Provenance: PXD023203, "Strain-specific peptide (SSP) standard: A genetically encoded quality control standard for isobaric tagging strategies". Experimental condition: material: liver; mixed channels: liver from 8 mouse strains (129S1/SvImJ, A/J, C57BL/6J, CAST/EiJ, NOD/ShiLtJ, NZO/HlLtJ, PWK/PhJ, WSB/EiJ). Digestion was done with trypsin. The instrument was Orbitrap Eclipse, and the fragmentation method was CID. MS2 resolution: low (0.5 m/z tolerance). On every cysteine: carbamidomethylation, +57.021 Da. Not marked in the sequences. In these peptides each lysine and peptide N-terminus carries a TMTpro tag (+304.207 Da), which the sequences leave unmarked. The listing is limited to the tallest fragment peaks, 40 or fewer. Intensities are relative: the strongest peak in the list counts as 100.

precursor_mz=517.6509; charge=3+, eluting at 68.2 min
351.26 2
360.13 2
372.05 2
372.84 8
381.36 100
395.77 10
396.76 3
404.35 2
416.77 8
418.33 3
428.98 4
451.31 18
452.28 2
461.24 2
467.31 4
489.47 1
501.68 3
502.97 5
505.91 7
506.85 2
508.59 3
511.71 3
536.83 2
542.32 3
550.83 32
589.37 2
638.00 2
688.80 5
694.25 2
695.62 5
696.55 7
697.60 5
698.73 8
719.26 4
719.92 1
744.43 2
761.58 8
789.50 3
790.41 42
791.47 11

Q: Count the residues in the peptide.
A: Its length is 9 residues.

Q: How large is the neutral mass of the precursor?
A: A neutral mass of 1549.931 Da follows from (m/z − 1.00728) × 3.

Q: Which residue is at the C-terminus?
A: Lysine [K].

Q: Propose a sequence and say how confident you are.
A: DVSLAPNVK 95%

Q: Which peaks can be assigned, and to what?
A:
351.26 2 unknown
360.13 2 unknown
372.05 2 unknown
372.84 8 unknown
381.36 100 y4^2
395.77 10 b5^2
396.76 3 unknown
404.35 2 unknown
416.77 8 y5^2
418.33 3 unknown
428.98 4 unknown
451.31 18 y1
452.28 2 y1+i
461.24 2 unknown
467.31 4 unknown
489.47 1 unknown
501.68 3 unknown
502.97 5 unknown
505.91 7 unknown
506.85 2 unknown
508.59 3 unknown
511.71 3 unknown
536.83 2 unknown
542.32 3 unknown
550.83 32 b8^2
589.37 2 unknown
638.00 2 unknown
688.80 5 unknown
694.25 2 unknown
695.62 5 unknown
696.55 7 unknown
697.60 5 unknown
698.73 8 unknown
719.26 4 unknown
719.92 1 unknown
744.43 2 unknown
761.58 8 y4
789.50 3 unknown
790.41 42 b5
791.47 11 b5+i

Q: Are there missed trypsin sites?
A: Missed cleavages: none.

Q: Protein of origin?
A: UDP-glucuronosyltransferase 3A1 (Ugt3a1, Q3UP75), residues 339 to 347; the same sequence is also encoded elsewhere (other genes: 1).